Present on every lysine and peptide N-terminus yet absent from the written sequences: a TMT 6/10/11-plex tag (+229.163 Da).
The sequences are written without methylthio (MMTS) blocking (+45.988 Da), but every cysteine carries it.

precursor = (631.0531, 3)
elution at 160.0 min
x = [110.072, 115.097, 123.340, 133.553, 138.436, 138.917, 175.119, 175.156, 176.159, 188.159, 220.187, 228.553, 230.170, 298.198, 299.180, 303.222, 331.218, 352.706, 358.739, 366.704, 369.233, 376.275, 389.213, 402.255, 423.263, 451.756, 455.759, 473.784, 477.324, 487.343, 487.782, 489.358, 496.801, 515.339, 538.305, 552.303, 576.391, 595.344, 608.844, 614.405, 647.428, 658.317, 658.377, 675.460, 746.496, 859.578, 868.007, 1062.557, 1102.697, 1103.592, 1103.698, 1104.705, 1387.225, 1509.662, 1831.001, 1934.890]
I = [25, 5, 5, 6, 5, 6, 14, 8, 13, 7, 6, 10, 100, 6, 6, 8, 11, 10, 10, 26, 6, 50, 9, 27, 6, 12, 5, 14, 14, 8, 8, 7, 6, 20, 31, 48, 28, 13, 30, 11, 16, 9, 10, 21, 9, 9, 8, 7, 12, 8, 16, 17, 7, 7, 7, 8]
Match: KEEEELVSLK
P(correct): 0.99
Mods: only the fixed ones | Calculated monoisotopic mass: 1890.1282 Da | Intensity explained: 40% | Backbone bonds with an ion: 8 of 9 | Observed mass: 1890.137 Da
Matched peaks: intact tag (230.17) | b2^2+ (358.74) | y1 (376.28) | b3^2+ (423.26) | b4^2+ (487.78) | y2 (489.36) | b5^2+ (552.30) | y3 (576.39) | b6^2+ (608.84) | b7^2+ (658.38) | y4 (675.46) | b5 (1103.59)

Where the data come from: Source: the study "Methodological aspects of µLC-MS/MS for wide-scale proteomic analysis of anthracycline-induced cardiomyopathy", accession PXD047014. Organism of origin: Oryctolagus cuniculus. Experimental condition: strain: New Zealand White; material: left ventricular myocardium; tmt channels: daunorubicin-treated and saline control, 3 animals each. Digestion enzyme: trypsin. Instrument used: Q Exactive. Fragmentation used: HCD.